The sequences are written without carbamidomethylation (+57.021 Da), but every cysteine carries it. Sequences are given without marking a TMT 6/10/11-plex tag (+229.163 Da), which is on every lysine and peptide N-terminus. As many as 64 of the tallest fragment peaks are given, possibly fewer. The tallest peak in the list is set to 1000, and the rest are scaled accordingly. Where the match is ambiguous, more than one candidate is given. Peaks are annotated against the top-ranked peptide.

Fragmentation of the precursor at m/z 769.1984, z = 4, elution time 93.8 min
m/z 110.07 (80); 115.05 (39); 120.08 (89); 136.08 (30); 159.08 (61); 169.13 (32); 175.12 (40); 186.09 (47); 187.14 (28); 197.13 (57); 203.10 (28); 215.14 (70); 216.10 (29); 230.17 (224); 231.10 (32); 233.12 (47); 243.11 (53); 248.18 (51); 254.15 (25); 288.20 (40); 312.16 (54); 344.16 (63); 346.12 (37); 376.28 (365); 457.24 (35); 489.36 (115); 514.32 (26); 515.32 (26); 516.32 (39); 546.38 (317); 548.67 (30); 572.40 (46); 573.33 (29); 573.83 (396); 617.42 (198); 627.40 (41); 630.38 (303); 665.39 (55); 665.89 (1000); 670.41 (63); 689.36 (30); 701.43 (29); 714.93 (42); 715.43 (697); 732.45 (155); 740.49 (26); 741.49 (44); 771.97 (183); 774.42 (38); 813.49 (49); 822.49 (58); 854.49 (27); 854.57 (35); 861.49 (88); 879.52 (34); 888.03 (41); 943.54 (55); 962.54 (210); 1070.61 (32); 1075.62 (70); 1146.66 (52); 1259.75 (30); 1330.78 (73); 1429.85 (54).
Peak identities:
m/z 376.28: y(1)+ +K
m/z 489.36: y(2)+ +L
m/z 546.38: y(3)+ +G
m/z 617.42: y(4)+ +A
m/z 732.45: y(5)+ +D
m/z 861.49: y(6)+ +E
m/z 962.54: y(7)+ +T
m/z 1075.62: y(8)+ +I
m/z 516.32: b(5)++
m/z 1146.66: b(6)+ +D
m/z 573.83: b(6)++
m/z 1259.75: b(7)+ +I
m/z 630.38: b(7)++
m/z 1330.78: b(8)+ +A
m/z 665.89: b(8)++
m/z 1429.85: b(9)+ +V
m/z 715.43: b(9)++
m/z 771.97: b(10)++ +L
m/z 822.49: b(11)++ +T
m/z 879.52: b(13)++ +GG
m/z 943.54: b(14)++ +Q
m/z 813.49: b(11)-H2O++
m/z 115.05: internal-GG
m/z 159.08: internal-TG
m/z 186.09: internal-GQ
m/z 187.14: internal-LT-CO
m/z 197.13: internal-LT-H2O
m/z 203.10: internal-TE-CO
m/z 215.14: internal-LT
m/z 216.10: internal-TGG
m/z 231.10: internal-TE
m/z 243.11: internal-GGQ
m/z 344.16: internal-TGGQ
m/z 346.12: internal-TED
m/z 230.17: intact tag
Possible sequences:
1. KAMLEDIAVLTGGQLITEDAGLK [0.99]
Modified residues: only the fixed ones
Molecular formula: C128[13C]12H240N29[15N]3O41S
Intensity explained: 82%
Cleavages seen: 17 of 22
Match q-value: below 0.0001
Precursor neutral mass: 3072.764 Da
Residues the ladder does not order: K1-E5

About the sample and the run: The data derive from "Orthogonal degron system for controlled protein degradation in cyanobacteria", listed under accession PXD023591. Origin (species): Synechococcus elongatus PCC 7942 = FACHB-805. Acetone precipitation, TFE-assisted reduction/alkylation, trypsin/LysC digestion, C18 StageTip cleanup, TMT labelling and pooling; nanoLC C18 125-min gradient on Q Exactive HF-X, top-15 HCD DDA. Experimental condition: strain: PCC 7942; method: TMT labelling, nanoLC-MS/MS Q Exactive HF-X, HCD DDA; mixed conditions: uninduced, 2 h induced, 4 h induced degron system (3 replicates each). For digestion, trypsin was used.